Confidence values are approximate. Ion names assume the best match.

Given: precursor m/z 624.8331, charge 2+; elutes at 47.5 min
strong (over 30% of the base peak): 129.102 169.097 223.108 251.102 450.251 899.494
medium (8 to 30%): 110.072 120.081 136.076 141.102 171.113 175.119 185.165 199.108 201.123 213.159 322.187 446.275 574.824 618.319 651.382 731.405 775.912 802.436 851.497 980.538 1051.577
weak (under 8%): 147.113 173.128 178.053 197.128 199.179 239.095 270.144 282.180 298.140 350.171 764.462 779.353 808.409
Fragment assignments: 175.119: y1 +R | 446.275: y4 +TLG | 618.319: y6 +GD | 731.405: y7 +L | 802.436: y8 +A | 899.494: y9 +P | 450.251: y9²⁺ | 251.102: b2 +SY | 350.171: b3 +V | 223.108: a2 | 141.102: int PA-CO | 169.097: int PA | 171.113: int LG | 197.128: int VP | 282.180: int PAL | 136.076: immonium Y
Best match: SYVPALGDTLGR
P(correct): 0.99
Calculated mass: 1247.6510 Da
Explained intensity: 63%
Cleavages seen: 7 of 11
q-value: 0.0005
Organism: Frankia alni

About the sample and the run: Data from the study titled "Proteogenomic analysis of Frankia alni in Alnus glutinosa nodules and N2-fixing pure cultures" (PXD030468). Taxon: Frankia alni. The digest was prepared with trypsin. Acquisition instrument: Q Exactive HF.